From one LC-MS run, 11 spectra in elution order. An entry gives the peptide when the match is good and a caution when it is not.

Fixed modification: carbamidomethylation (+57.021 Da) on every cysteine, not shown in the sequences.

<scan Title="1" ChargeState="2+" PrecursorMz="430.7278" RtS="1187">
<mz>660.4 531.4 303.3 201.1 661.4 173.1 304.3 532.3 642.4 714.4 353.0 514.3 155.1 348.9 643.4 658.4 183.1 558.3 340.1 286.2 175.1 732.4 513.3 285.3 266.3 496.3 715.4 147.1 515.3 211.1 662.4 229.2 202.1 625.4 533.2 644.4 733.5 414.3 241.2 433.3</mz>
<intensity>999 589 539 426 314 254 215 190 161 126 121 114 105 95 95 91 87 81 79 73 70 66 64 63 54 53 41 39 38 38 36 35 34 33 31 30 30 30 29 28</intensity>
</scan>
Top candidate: AEEVERK (weak)
Assignments: 147.1 (y1); 173.1 (a2); 183.1 (b2-H2O); 201.1 (b2); 266.3 (y4++); 285.3 (y2-H2O); 286.2 (y2-NH3); 303.3 (y2); 414.3 (y3-H2O); 513.3 (y4-H2O); 514.3 (y4-NH3); 515.3 (y4-NH3 iso1); 531.4 (y4); 532.3 (y4 iso1); 558.3 (b5); 642.4 (y5-H2O); 660.4 (y5); 661.4 (y5 iso1); 714.4 (b6); 715.4 (b6 iso1)

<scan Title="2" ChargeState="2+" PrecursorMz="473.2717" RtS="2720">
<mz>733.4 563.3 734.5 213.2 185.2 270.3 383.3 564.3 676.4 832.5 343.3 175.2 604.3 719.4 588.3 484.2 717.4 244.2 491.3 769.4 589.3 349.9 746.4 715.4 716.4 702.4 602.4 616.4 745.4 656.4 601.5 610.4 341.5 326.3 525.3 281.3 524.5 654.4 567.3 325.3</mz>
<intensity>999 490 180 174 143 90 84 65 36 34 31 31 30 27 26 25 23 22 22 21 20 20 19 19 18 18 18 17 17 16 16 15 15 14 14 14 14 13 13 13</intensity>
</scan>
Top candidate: IVGITGSNGK (strong)
Molecular formula: C40H72N12O14 | Monoisotopic mass: 944.5291 Da | Bonds covered: 5 of 9 | Protein's organism: Bdellovibrio bacteriovorus
Assignments: 185.2 (a2); 213.2 (b2); 270.3 (b3); 383.3 (b4); 484.2 (b5); 563.3 (y6); 564.3 (y6 iso1); 676.4 (y7); 733.4 (y8); 734.5 (y8 iso1); 832.5 (y9)

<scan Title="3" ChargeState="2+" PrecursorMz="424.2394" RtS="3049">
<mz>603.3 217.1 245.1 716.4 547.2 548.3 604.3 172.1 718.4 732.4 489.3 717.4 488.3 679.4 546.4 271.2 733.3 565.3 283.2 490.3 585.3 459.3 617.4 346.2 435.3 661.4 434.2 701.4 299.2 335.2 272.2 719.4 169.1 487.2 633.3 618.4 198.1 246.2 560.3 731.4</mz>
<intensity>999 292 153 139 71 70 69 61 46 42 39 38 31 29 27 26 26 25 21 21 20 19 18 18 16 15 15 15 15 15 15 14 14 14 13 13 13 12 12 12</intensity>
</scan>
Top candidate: unassigned

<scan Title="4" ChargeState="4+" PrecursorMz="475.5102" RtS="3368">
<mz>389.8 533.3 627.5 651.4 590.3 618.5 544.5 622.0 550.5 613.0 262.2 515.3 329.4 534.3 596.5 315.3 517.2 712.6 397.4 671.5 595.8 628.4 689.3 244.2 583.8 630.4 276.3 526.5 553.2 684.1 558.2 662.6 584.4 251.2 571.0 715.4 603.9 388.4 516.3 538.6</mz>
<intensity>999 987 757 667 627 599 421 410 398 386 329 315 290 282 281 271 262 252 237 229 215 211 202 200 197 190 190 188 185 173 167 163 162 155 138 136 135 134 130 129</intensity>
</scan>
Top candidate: IHGHLVTGHVDSLGTVTR (very strong)
Molecular formula: C82H135N27O25 | Monoisotopic mass: 1898.0122 Da | Bonds covered: 9 of 17 | Protein's organism: Bdellovibrio bacteriovorus
Assignments: 251.2 (b2); 276.3 (y2); 329.4 (b6++); 389.8 (b11+++); 526.5 (b10++); 533.3 (y5); 534.3 (y5 iso1); 550.5 (y16+++); 558.2 (b5); 583.8 (b11++); 618.5 (b12-H2O++); 622.0 (y12++); 627.5 (b12++); 671.5 (y13++); 684.1 (b13++); 712.6 (b14++); 715.4 (y7-H2O)

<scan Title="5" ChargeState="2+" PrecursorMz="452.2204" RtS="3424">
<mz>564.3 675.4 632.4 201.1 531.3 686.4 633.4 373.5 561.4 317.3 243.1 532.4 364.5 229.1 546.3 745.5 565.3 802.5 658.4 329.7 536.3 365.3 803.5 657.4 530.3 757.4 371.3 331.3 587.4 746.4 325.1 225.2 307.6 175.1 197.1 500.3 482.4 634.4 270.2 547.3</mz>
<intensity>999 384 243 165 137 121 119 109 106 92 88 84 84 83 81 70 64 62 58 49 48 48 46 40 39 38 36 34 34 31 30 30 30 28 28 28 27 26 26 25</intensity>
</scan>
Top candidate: no peptide assigned

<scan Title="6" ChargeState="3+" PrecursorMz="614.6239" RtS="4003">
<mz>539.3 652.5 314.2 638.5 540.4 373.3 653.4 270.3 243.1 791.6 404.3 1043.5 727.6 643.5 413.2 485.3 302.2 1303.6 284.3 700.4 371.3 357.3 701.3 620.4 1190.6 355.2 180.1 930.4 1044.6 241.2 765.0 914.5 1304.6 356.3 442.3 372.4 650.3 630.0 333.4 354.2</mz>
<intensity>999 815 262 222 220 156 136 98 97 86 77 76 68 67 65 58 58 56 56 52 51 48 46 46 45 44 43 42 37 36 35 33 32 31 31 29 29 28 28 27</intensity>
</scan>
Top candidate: none found

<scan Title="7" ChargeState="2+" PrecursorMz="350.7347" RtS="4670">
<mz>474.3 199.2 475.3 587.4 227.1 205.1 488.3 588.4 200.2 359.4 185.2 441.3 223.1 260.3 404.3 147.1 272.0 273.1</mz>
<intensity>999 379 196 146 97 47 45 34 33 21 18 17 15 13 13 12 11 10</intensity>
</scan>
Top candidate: no peptide assigned

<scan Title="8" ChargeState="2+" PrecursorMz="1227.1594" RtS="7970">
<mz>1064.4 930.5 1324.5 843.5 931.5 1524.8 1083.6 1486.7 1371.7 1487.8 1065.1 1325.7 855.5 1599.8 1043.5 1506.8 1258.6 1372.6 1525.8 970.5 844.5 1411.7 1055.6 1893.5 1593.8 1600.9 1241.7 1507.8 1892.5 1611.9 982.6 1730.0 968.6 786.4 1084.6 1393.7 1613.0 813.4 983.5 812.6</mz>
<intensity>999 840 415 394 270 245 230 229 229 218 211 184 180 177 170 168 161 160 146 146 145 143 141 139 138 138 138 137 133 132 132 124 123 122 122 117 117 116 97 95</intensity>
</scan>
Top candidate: unknown

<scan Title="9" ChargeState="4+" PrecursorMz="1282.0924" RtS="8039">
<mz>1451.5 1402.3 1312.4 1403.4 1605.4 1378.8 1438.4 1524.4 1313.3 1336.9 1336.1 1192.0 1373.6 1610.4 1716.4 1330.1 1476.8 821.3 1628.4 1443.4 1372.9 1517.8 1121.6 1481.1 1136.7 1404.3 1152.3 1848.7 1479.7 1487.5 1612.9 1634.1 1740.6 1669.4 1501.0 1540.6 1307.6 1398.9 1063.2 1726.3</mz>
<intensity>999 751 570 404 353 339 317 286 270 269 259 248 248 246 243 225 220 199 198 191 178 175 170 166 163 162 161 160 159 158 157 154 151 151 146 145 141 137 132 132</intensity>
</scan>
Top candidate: unknown

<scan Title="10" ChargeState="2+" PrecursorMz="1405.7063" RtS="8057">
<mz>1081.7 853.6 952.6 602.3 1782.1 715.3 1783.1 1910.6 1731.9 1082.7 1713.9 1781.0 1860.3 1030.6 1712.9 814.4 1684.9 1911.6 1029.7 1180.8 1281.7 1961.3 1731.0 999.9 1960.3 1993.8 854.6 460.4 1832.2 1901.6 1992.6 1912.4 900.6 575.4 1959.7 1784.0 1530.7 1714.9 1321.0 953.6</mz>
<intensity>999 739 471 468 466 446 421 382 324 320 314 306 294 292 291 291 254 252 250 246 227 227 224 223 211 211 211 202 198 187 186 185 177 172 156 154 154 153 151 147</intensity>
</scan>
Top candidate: no confident match

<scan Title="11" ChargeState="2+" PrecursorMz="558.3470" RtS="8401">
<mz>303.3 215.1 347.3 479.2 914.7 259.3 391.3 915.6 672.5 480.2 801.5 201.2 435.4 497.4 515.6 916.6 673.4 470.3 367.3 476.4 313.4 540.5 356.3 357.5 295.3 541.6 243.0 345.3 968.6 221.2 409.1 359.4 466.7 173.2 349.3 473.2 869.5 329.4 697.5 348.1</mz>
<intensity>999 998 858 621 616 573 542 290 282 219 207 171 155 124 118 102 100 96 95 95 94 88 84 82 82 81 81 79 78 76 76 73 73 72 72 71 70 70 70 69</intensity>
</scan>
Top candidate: unknown

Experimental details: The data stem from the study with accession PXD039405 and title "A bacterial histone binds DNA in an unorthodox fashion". Sample conditions: organism: Bdellovibrio bacteriovorus; material: cells; extract: sucrose gradient top fraction (soluble cytosolic proteins); method: LTQ Orbitrap Velos, CID, 120 min stepped gradient. Proteolysis was carried out with trypsin. Fragmented by CID. The fragment scans are low resolution (about ±0.5 m/z).